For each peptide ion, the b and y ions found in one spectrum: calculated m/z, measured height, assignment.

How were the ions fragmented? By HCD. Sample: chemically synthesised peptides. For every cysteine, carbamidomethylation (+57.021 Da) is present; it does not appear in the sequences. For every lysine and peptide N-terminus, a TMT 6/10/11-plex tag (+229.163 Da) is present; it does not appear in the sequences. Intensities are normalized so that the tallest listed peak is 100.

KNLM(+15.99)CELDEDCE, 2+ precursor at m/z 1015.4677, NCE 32
148.06 <2.04> <y1+>,
308.09 <46.95> <y2+>,
423.12 <12.24> <y3+>,
552.16 <2.04> <y4+>,
587.43 <32.64> <b1+>,
625.84 <57.13> <b6++>,
667.19 <4.08> <y5+>,
682.38 <28.56> <b7++>,
701.47 <22.45> <b2+>,
739.89 <100.00> <b8++>,
780.27 <4.08> <y6+>,
804.41 <32.64> <b9++>,
814.56 <20.41> <b3+>,
861.93 <69.38> <b10++>,
941.94 <12.24> <b11++>,
961.59 <8.16> <b4+>,
1250.66 <6.12> <b6+>,
1363.75 <4.08> <b7+>,
1478.77 <4.08> <b8+>

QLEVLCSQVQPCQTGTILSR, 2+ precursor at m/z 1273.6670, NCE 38
175.12 <17.00> <y1+>,
262.15 <6.00> <y2+>,
358.23 <74.02> <b1+>,
375.24 <8.00> <y3+>,
471.31 <37.01> <b2+>,
488.32 <4.00> <y4+>,
589.37 <3.00> <y5+>,
600.36 <100.00> <b3+>,
646.39 <10.00> <y6+>,
699.42 <56.98> <b4+>,
747.44 <9.00> <y7+>,
812.51 <30.00> <b5+>,
875.49 <5.00> <y8+>,
972.54 <12.00> <b6+>,
1059.57 <6.00> <b7+>,
1132.58 <33.01> <y10+>,
1187.63 <13.00> <b8+>,
1260.64 <11.00> <y11+>,
1286.70 <7.00> <b9+>,
1359.70 <4.00> <y12+>,
1414.76 <7.00> <b10+>,
1487.76 <2.00> <y13+>,
1574.80 <4.00> <y14+>,
1734.83 <3.00> <y15+>,
1847.91 <3.00> <y16+>

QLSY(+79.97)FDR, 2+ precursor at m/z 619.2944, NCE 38
175.12 <100.00> <y1+>,
290.15 <2.00> <y2+>,
358.23 <30.00> <b1+>,
437.21 <3.00> <y3+>,
471.31 <18.01> <b2+>,
558.34 <17.00> <b3+>,
767.28 <7.00> <y5+>,
801.37 <10.00> <b4+>,
880.36 <14.00> <y6+>,
948.44 <5.00> <b5+>,
1063.47 <26.00> <b6+>

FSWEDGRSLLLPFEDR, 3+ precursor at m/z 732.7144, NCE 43
175.12 <100.00> <y1+>,
290.15 <50.00> <y2+>,
332.16 <5.00> <y5++>,
377.24 <18.99> <b1+>,
419.19 <4.00> <y3+>,
464.27 <18.01> <b2+>,
554.27 <7.00> <b7++>,
566.26 <6.00> <y4+>,
597.79 <5.00> <b8++>,
650.35 <9.00> <b3+>,
651.86 <36.01> <y11++>,
654.33 <12.00> <b9++>,
663.31 <38.99> <y5+>,
709.38 <3.00> <y12++>,
710.87 <15.00> <b10++>,
767.42 <8.00> <b11++>,
776.39 <12.00> <y6+>,
779.39 <11.00> <b4+>,
815.94 <2.00> <b12++>,
889.48 <10.00> <y7+>,
894.42 <20.00> <b5+>,
910.45 <2.00> <y15++>,
951.44 <3.00> <b6+>,
1002.56 <4.00> <y8+>,
1011.51 <2.00> <b15++>,
1089.59 <8.00> <y9+>

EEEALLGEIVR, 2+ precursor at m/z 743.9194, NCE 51
175.12 <72.02> <y1+>,
274.19 <10.00> <y2+>,
359.21 <35.01> <b1+>,
387.27 <13.00> <y3+>,
488.26 <37.01> <b2+>,
516.31 <2.00> <y4+>,
573.34 <5.00> <y5+>,
617.30 <96.00> <b3+>,
686.42 <3.00> <y6+>,
688.34 <100.00> <b4+>,
799.50 <2.00> <y7+>,
801.42 <41.99> <b5+>,
870.54 <4.00> <y8+>,
914.50 <6.00> <b6+>,
971.52 <6.00> <b7+>,
999.58 <2.00> <y9+>,
1100.57 <1.00> <b8+>

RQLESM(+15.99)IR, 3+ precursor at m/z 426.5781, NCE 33
175.12 <100.00> <y1+>,
193.64 <36.55> <b1++>,
257.67 <23.07> <b2++>,
288.20 <30.76> <y2+>,
314.21 <9.61> <b3++>,
378.73 <59.62> <b4++>,
386.27 <26.93> <b1+>,
422.25 <94.24> <b5++>,
435.24 <5.77> <y3+>,
495.77 <75.00> <b6++>,
522.27 <44.24> <y4+>,
552.31 <11.54> <b7++>,
651.31 <25.00> <y5+>,
764.40 <5.77> <y6+>,
843.49 <3.85> <b5+>

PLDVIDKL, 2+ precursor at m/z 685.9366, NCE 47
327.22 <2.00> <b1+>,
440.31 <13.00> <b2+>,
489.36 <40.99> <y2+>,
555.33 <100.00> <b3+>,
604.39 <13.00> <y3+>,
654.40 <18.99> <b4+>,
717.47 <8.00> <y4+>,
767.49 <6.00> <b5+>,
816.54 <7.00> <y5+>,
882.51 <12.00> <b6+>,
931.57 <4.00> <y6+>

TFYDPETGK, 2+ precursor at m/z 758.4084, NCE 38
331.22 <37.99> <b1+>,
376.28 <11.00> <y1+>,
433.30 <20.00> <y2+>,
478.29 <25.00> <b2+>,
534.34 <24.00> <y3+>,
641.35 <12.00> <b3+>,
663.39 <4.00> <y4+>,
756.38 <83.01> <b4+>,
760.44 <100.00> <y5+>,
875.47 <7.00> <y6+>,
982.47 <4.00> <b6+>,
1038.53 <3.00> <y7+>,
1185.60 <3.00> <y8+>

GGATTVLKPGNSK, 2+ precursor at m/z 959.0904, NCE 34
287.19 <6.00> <b1+>,
376.28 <8.00> <y1+>,
415.25 <8.00> <b3+>,
463.31 <10.00> <y2+>,
544.85 <9.00> <y6++>,
577.35 <6.00> <y3+>,
593.88 <21.00> <b8++>,
601.39 <9.00> <y7++>,
617.35 <13.00> <b5+>,
716.41 <30.00> <b6+>,
731.42 <100.00> <y5+>,
751.97 <6.00> <y10++>,
829.50 <18.99> <b7+>,
1088.68 <18.99> <y6+>,
1186.76 <58.98> <b8+>,
1201.77 <12.00> <y7+>

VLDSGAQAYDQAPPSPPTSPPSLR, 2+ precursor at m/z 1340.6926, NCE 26
175.12 <11.00> <y1+>,
288.20 <1.00> <y2+>,
329.24 <10.00> <b1+>,
442.32 <8.00> <b2+>,
472.29 <2.00> <y4+>,
557.35 <47.00> <b3+>,
569.34 <28.00> <y5+>,
644.38 <5.00> <b4+>,
656.37 <7.00> <y6+>,
701.40 <3.00> <b5+>,
772.44 <12.00> <b6+>,
854.47 <4.00> <y8+>,
900.50 <13.00> <b7+>,
951.53 <58.98> <y9+>,
971.54 <13.00> <b8+>,
1134.60 <12.00> <b9+>,
1135.61 <10.00> <y11+>,
1176.58 <2.00> <y23++>,
1232.66 <100.00> <y12+>,
1249.63 <37.01> <b10+>,
1303.70 <10.00> <y13+>,
1377.68 <11.00> <b11+>,
1431.76 <22.00> <y14+>,
1448.72 <62.01> <b12+>,
1545.77 <2.00> <b13+>,
1546.79 <7.00> <y15+>,
1709.85 <3.00> <y16+>,
1729.86 <8.00> <b15+>

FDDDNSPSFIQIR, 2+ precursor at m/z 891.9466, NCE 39
175.12 <100.00> <y1+>,
288.20 <18.99> <y2+>,
377.24 <36.01> <b1+>,
416.26 <17.00> <y3+>,
492.27 <58.98> <b2+>,
529.35 <10.00> <y4+>,
607.29 <54.00> <b3+>,
676.41 <5.00> <y5+>,
722.32 <50.98> <b4+>,
763.45 <3.00> <y6+>,
836.36 <21.00> <b5+>,
860.50 <24.00> <y7+>,
923.39 <34.01> <b6+>,
947.53 <12.00> <y8+>,
1020.45 <1.00> <b7+>,
1061.57 <39.99> <y9+>,
1107.48 <13.00> <b8+>,
1176.60 <21.00> <y10+>,
1254.55 <9.00> <b9+>,
1291.63 <12.00> <y11+>,
1367.63 <3.00> <b10+>,
1406.65 <4.00> <y12+>,
1495.69 <1.00> <b11+>,
1608.77 <1.00> <b12+>